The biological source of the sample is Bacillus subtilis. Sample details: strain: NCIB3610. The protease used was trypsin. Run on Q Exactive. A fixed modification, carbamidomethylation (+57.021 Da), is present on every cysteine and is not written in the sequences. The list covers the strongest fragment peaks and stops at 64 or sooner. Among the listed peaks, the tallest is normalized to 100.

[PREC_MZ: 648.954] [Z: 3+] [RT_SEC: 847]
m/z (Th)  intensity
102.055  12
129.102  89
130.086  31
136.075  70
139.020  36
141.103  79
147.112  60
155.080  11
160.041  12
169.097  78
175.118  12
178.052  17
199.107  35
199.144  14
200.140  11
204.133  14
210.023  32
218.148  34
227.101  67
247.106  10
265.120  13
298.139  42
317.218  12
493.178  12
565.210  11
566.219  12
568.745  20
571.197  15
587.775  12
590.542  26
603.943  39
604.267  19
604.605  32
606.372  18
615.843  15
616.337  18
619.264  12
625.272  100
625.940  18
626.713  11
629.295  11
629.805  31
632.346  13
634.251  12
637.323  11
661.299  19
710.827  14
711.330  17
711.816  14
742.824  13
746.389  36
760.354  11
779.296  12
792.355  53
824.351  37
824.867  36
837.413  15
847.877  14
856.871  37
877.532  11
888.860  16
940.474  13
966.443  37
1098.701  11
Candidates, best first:
1. APEYYM[+15.9949]SM[+15.9949]GHTAEQVAK - 99%
Mods: oxidation on M6 and oxidation on M8; Formula: C83H125N21O29S2; Monoisotopic mass: 1943.8393 Da; Matched intensity: 53%; Cleavages seen: 11 of 16; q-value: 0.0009; Protein's organism: Bacillus subtilis; Observed mass: 1943.840 Da
Explained peaks: 625.272 is y16+++, 129.102 is y1-H2O, 141.103 is a2, 169.097 is b2, 136.075 is imm(Y), 147.112 is y1, 792.355 is y14-CH4SO++, 298.139 is b3, 824.351 is y14++, 856.871 is y15-CH4SO++, 746.389 is y7, 218.148 is y2, 130.086 is y1-NH3, 661.299 is y12++, 711.330 is y13-CH4SO++ iso1, 888.860 is y15++, 710.827 is y13-CH4SO++, 742.824 is y13++, 940.474 is y9, 317.218 is y3, 587.775 is y11++, 102.055 is imm(E), 200.140 is y2-H2O, 629.295 is y12-CH4SO++